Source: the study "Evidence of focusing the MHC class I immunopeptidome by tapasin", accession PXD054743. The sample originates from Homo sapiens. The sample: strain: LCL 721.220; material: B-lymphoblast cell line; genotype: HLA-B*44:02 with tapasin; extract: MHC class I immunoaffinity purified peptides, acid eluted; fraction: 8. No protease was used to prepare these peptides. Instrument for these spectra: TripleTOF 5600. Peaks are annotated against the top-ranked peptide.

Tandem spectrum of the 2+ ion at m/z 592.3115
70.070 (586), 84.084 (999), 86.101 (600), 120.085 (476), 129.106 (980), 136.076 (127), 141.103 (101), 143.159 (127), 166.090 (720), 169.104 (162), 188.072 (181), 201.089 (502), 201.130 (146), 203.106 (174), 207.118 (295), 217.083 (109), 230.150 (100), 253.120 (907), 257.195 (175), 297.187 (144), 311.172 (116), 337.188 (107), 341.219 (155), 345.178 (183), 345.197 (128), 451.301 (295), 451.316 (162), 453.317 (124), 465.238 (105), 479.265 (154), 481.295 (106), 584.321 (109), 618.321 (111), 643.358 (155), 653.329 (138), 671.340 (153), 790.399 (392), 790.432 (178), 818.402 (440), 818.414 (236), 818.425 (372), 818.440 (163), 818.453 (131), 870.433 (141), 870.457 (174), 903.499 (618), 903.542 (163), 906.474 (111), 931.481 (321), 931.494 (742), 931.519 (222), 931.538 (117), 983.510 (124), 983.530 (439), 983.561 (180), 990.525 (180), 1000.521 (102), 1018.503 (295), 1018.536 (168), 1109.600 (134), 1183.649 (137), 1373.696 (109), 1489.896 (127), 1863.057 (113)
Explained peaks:
253.120 y2 +SF
870.457 y7
983.530 y8 +I
201.089 b2 +AE
584.321 b5 +INR
671.340 b6 +S
818.414 b7 +F
931.494 b8 +L
1018.536 b9 +S
653.329 b6-H2O
1000.521 b9-H2O
643.358 a6
Best candidate: AEINRSFLSF (confidence 99%)
PTMs: none | Chemical formula: C54H82N14O16 | Theoretical neutral mass: 1182.6033 Da | Share of listed intensity explained: 23% | Bonds covered: 7 of 9 | Measured neutral mass: 1182.608 Da